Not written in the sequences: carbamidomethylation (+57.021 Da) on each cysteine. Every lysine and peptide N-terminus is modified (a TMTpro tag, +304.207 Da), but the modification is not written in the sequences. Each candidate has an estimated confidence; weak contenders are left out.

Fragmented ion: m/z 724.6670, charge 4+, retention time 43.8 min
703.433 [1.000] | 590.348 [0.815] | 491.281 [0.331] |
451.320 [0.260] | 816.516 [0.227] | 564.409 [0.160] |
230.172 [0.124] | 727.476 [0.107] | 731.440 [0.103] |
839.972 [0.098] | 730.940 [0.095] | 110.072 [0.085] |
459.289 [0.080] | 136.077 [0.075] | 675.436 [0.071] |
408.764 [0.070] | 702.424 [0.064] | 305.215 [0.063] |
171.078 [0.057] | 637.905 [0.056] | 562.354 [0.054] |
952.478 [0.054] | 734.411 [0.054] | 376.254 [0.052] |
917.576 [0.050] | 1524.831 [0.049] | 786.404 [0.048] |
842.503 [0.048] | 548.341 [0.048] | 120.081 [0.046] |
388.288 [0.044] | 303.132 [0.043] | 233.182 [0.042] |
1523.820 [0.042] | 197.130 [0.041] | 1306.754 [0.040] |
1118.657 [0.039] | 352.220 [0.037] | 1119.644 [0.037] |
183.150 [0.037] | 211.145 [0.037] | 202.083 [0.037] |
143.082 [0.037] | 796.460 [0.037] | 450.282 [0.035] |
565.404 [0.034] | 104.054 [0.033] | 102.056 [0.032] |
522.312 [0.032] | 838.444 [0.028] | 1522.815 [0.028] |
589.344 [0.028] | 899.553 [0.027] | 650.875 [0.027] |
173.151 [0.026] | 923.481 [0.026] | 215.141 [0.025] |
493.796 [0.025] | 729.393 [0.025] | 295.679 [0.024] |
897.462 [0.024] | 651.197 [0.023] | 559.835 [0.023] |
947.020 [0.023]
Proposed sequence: ADVIITSGGVSMGEKDYLK (99%)
PTMs: only the fixed ones | Theoretical neutral mass: 2894.6245 Da | Error: +5.0 ppm | Matched intensity: 74% | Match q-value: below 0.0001 | Protein match: Gephyrin (Gphn, Q8BUV3) | Taxon: Mus musculus
Fragment assignments:
- 102.06: imm E
- 104.05: imm M
- 136.08: imm Y
- 197.13: internal IT-H2O
- 202.08: internal SGG
- 215.14: internal IT
- 303.13: internal TSGG
- 305.22: whole tag
- 376.25: b1
- 451.32: y1
- 491.28: b2
- 548.34: internal KD
- 562.35: a3
- 564.41: y2
- 590.35: b3
- 637.91: y5²⁺
- 675.44: a4
- 702.42: y6²⁺
- 703.43: b4
- 727.48: y3
- 730.94: y7²⁺
- 731.44: y7²⁺ 13C
- 796.46: y8²⁺
- 816.52: b5
- 839.97: y9²⁺
- 842.50: y4
- 899.55: b6-H2O
- 917.58: b6
- 1118.66: b9

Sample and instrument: Organism: Mus musculus. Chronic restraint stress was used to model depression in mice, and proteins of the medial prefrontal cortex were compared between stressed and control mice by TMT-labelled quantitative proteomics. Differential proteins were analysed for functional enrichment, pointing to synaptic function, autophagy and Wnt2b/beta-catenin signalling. Sample conditions: material: medial prefrontal cortex. Digestion of the proteins employed trypsin. The spectra were recorded on Orbitrap Fusion Lumos.